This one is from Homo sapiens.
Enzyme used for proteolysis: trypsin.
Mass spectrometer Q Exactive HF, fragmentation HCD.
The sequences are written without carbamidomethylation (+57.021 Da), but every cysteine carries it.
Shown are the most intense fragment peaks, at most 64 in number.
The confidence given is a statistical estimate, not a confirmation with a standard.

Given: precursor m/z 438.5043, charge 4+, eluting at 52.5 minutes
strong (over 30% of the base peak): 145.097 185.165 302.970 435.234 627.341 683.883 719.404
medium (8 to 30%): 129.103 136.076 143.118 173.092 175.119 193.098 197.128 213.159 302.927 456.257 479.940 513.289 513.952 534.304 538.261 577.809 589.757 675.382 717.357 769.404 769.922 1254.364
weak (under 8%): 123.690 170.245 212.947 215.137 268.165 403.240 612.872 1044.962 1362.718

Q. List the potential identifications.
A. VITALVERTPHVPYR [0.99]

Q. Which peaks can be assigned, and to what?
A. [(175.119, "y1"), (435.234, "y3"), (534.304, "y4"), (513.289, "y8 2+"), (577.809, "y9 2+"), (627.341, "y10 2+"), (683.883, "y11 2+"), (456.257, "y11 3+"), (719.404, "y12 2+"), (479.940, "y12 3+"), (769.922, "y13 2+"), (213.159, "b2"), (185.165, "a2"), (145.097, "internal TA-CO"), (173.092, "internal TA"), (197.128, "internal VP"), (215.137, "internal IT"), (136.076, "imm. Y")]

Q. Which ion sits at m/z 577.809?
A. The identity of the m/z 577.809 peak is y9 2+: the last 9 residues (ERTPHVPYR), charge 2+.

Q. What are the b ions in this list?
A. b2.

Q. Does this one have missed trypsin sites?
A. It contains 1, located after R8.

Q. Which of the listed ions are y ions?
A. y1, y3, y4, y8, y9, y10, y11, y12 and y13.